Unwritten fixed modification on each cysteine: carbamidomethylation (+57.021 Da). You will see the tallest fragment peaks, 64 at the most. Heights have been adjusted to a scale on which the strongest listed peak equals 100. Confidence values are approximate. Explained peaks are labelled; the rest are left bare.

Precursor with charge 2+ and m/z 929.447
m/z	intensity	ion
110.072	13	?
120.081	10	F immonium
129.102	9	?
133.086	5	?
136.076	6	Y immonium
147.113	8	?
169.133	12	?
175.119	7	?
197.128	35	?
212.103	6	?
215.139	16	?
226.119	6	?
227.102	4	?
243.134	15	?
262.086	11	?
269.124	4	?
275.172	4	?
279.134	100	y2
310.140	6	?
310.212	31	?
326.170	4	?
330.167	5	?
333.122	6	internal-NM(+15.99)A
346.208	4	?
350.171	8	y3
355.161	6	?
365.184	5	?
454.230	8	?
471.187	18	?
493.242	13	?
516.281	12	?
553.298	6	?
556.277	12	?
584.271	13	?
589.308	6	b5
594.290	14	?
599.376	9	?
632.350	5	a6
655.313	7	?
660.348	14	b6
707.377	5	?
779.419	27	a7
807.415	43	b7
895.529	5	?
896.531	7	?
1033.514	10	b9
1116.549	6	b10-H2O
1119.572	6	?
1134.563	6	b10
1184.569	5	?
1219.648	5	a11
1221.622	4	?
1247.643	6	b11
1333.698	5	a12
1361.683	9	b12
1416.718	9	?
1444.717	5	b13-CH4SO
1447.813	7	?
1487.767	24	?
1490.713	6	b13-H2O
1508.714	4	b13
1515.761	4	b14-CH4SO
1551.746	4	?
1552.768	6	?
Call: RGEFVAFPETLNM(+15.99)APY
Probability correct: 0.99
Modified residues: oxidation on M13 | Molecular formula: C85H124N20O25S | Monoisotopic mass: 1856.8767 Da | Share of listed intensity explained: 42% | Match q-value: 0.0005 | From protein: ubiquitinyl hydrolase 1 (LOC118269198, A0A2H1W3T0) | Neutral mass: 1856.879 Da | Specificity: one end was not made by the enzyme

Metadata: Organisms in this study: Spodoptera frugiperda and Trichoplusia ni. The digestion used trypsin. Fragment peaks have been charge-reduced to 1+ wherever their charge could be determined.